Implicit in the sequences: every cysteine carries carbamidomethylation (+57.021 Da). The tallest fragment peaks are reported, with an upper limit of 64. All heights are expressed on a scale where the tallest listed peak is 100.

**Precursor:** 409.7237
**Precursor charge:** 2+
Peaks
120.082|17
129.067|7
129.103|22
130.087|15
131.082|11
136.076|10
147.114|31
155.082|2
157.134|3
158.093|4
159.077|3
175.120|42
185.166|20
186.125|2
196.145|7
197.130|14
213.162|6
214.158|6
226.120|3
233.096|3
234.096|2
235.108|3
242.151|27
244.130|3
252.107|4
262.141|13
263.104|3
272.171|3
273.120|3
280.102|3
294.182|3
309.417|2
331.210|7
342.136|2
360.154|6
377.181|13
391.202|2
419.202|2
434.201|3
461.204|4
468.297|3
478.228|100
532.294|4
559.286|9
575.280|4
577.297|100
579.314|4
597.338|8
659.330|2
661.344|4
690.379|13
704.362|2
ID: GAIVTSDR
Posterior probability: 99%
Modified residues: none
Calculated mass: 817.4294 Da
Precursor error: +4.2 ppm
Explained intensity: 61%
Cleavages seen: 5 of 7
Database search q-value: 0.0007
Measured neutral mass: 817.433 Da
Residues whose order the peaks leave open: G1-A2, S6-D7
Ions assigned: y1 175.120 | y3 377.181 | y4 478.228 | y5 577.297 | y6 690.379 | b2 129.067 | b3 242.151 | y1-NH3 158.093 | y2-NH3 273.120 | y3-NH3 360.154 | y4-NH3 461.204 | y5-H2O 559.286 | a3 214.158 | internal IV-CO 185.166 | internal IV 213.162

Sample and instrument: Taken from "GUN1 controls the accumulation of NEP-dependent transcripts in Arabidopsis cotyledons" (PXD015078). Species: Arabidopsis thaliana. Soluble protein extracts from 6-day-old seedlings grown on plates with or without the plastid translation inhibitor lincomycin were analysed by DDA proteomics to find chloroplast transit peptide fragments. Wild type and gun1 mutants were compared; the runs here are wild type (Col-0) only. The sample: strain: Col-0; genotype: wild type; material: seedlings (cotyledons); treatment: lincomycin; time: 6 days after sowing; extract: soluble protein fraction. Digestion was done with trypsin. Spectra were acquired on Q Exactive.